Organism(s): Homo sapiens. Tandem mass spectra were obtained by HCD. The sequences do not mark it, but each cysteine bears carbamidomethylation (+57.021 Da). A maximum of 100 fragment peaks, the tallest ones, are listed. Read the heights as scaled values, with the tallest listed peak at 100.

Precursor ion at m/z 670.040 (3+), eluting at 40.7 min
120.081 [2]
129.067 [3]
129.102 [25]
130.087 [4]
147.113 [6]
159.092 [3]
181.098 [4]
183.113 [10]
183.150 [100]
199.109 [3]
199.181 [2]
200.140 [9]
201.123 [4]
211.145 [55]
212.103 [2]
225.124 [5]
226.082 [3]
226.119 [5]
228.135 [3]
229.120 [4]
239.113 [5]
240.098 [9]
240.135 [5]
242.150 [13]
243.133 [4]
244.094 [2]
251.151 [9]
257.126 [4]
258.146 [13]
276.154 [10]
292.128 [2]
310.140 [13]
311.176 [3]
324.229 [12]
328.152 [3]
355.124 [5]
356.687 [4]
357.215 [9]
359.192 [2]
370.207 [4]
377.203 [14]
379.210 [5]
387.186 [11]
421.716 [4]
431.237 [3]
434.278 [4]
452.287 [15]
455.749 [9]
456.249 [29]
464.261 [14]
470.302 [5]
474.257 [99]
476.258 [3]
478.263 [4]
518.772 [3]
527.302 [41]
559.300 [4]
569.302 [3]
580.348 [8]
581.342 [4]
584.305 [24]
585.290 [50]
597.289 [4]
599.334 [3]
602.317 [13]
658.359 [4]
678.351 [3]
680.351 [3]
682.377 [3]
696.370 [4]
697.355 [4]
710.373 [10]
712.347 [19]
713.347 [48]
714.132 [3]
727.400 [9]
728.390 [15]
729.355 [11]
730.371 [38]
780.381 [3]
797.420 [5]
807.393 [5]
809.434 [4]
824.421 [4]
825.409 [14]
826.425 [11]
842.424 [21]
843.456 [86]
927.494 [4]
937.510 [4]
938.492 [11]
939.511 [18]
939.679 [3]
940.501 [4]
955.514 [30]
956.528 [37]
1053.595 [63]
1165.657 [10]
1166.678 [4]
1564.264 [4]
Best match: LDKLEENLPILQQPTEK
Confidence: almost certain
PTMs: none
Molecular formula: C89H150N22O30
Calculated monoisotopic mass: 2007.0888 Da
Intensity explained: 83%
Bonds covered: 15 of 16
Observed mass: 2007.098 Da
Fragment ions:
mz,ion
129.102,y1-H2O
130.087,y1-NH3
147.113,y1
181.098,int PT-H2O
183.150,int LP-CO
199.109,int PT
200.140,int NL-CO
201.123,a2
211.145,int LP
225.124,int LE-H2O
226.082,int EN-H2O
226.119,int QP
228.135,int NL
229.120,b2
242.150,int LQ
243.133,int LE
244.094,int EN
257.126,int QQ
258.146,y2-H2O
276.154,y2
310.140,int PTE-H2O
324.229,int LPI
328.152,int PTE
356.687,y6-H2O^2+
357.215,b3
359.192,y3-H2O
370.207,int LQQ
377.203,y3
421.716,b7^2+
452.287,b4-H2O
456.249,y4-H2O
470.302,b4
474.257,y4
478.263,b8^2+
527.302,y9^2+
580.348,int PILQQ
584.305,y5-H2O
585.290,y5-NH3
599.334,b5
602.317,y5
696.370,y12-H2O^2+
710.373,b6-H2O
713.347,y6-NH3
728.390,b6
730.371,y6
824.421,b7-H2O
825.409,b7-NH3
826.425,y7-NH3
842.424,b7
843.456,y7
937.510,b8-H2O
938.492,b8-NH3
939.511,y8-NH3
955.514,b8
956.528,y8
1053.595,y9
1165.657,b10
1166.678,y10